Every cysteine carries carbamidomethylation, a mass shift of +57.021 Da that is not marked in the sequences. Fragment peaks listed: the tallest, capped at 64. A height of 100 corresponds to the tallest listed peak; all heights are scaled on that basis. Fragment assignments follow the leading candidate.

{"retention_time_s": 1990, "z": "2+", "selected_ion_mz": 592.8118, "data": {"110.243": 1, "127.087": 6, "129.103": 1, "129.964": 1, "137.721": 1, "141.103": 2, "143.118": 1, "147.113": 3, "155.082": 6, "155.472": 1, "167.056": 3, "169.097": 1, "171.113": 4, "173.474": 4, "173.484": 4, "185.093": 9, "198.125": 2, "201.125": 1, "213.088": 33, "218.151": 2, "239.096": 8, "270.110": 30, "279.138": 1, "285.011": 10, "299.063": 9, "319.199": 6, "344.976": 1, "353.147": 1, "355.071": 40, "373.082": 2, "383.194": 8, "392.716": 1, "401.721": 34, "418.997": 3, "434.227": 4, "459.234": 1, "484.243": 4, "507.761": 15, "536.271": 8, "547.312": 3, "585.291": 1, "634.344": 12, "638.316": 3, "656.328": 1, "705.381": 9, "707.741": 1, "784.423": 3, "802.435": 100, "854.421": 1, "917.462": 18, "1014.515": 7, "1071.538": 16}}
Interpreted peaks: 127.087 int. GP-CO, 129.103 y1-H2O, 141.103 int. PA-CO, 143.118 a2, 147.113 y1, 155.082 int. GP, 169.097 int. PA, 171.113 b2, 185.093 int. PD-CO, 201.125 y2-NH3, 213.088 int. PD, 218.151 y2, 270.110 int. GPD, 319.199 y3, 383.194 b4, 392.716 y8-H2O++, 401.721 y8++, 434.227 y4, 459.234 y9++, 484.243 int. PASID, 507.761 y10++, 536.271 y11++, 547.312 y5, 585.291 int. PASIDT, 634.344 y6, 638.316 b7, 705.381 y7, 784.423 y8-H2O, 802.435 y8, 917.462 y9, 1014.515 y10, 1071.538 y11
ID: IGPDPASIDTAK (0.99)
Modifications: none
Chemical formula: C51H85N13O19
Monoisotopic mass: 1183.6085 Da
Precursor error: +0.5 ppm
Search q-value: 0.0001
Measured neutral mass: 1183.609 Da
Residues the ladder does not order: none

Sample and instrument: The sample was taken from Nitratidesulfovibrio vulgaris str. Hildenborough. The sample: strain: Hildenborough DSM 644; material: whole cell pellet; treatment: no sulfamethoxazole; dose: 0 µM; medium: hydrogen, acetate, sulfate; time: day 31, late stationary phase; extract: tryptic digest of crude extract. Peptides were produced with trypsin as the protease. Run on Orbitrap Fusion, fragmented with HCD.